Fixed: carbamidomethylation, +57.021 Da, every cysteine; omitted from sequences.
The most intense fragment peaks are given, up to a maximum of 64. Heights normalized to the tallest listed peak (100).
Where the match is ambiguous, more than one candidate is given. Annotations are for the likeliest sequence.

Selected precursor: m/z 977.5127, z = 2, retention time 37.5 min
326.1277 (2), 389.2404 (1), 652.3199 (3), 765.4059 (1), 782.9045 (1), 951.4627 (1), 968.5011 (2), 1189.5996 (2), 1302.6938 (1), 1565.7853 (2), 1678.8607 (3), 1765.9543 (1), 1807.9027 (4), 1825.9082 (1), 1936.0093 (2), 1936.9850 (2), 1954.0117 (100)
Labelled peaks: y_3 +LEK at 389.2404 | y_10 at 1189.5996 | y_11 +L at 1302.6938 | y_15 at 1765.9543 | b_3 +MGH at 326.1277 | b_6 +INV at 652.3199 | b_7 +L at 765.4059 | b_9 +AD at 951.4627 | b_14 at 1565.7853 | b_15 +L at 1678.8607 | b_16 +E at 1807.9027 | precursor-H2O²⁺ at 968.5011 | precursor at 1954.0117
Candidate: MGHINVLADSREELLEK (confident)
PTMs: none
Molecular formula: C83H140N24O28S
Intensity explained: 95%
Backbone bonds with an ion: 8 of 16
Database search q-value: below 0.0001
Protein: N5-carboxyaminoimidazole ribonucleotide synthase (purK, A0A3M7LAE3)
Organism: Chryseobacterium nematophagum
Observed mass: 1953.011 Da
Stretches of unproven order: M1-G2, I4-V6, A8-D9, S10-L14

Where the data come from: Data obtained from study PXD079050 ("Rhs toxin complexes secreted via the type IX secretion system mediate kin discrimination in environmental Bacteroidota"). The sample was prepared from Chryseobacterium nematophagum. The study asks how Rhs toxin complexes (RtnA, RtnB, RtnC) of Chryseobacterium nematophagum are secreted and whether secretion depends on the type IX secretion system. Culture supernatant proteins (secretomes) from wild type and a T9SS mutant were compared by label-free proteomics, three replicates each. Protease: trypsin. Acquisition was done on timsTOF HT.